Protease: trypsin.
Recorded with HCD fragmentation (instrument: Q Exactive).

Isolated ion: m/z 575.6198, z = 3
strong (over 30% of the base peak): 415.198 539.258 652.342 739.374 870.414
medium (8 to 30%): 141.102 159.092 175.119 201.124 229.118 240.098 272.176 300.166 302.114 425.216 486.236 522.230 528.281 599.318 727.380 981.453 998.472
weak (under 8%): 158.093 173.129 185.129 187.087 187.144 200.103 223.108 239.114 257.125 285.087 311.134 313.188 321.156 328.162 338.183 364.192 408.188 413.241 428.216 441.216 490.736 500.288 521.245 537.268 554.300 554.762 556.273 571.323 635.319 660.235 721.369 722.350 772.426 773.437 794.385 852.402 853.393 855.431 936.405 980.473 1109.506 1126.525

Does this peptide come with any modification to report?
None.

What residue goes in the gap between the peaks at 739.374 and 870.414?
Here the gap is 131.040, a match for methionine (M) with its residue mass of 131.040.

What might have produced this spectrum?
IWDLAQQMSLNSYR (prob. 0.99)

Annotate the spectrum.
y1 = 175.119, y2 = 338.183, y3 = 425.216, y4 = 539.258, y5 = 652.342, y6 = 739.374, y7 = 870.414, y8 = 998.472, y9 = 1126.525, b3 = 415.198, b4 = 528.281, b5 = 599.318, b6 = 727.380, b7 = 855.431, y1-NH3 = 158.093, y2-NH3 = 321.156, y3-NH3 = 408.188, y4-H2O = 521.245, y4-NH3 = 522.230, y5-NH3 = 635.319, y6-H2O = 721.369, y6-NH3 = 722.350, y7-H2O = 852.402, y7-NH3 = 853.393, y8-NH3 = 981.453, y8-H2O++ = 490.736, y9-NH3 = 1109.506, y9-H2O++ = 554.762, a2 = 272.176, a4 = 500.288, a5 = 571.323, internal SL-CO = 173.129, internal LA = 185.129, internal AQ = 200.103, internal SL = 201.124, internal DL = 229.118, internal QQ = 257.125, internal WD = 302.114, internal LAQ = 313.188, internal AQQ = 328.162, internal DLAQ = 428.216, internal WDLA = 486.236, imm W = 159.092

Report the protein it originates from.
Methylosome protein WDR77 (Wdr77, Q4QR85), residues 151 to 164.

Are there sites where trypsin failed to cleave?
The peptide contains none.

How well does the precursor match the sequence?
Expected m/z 575.6190; deviation +1.4 ppm.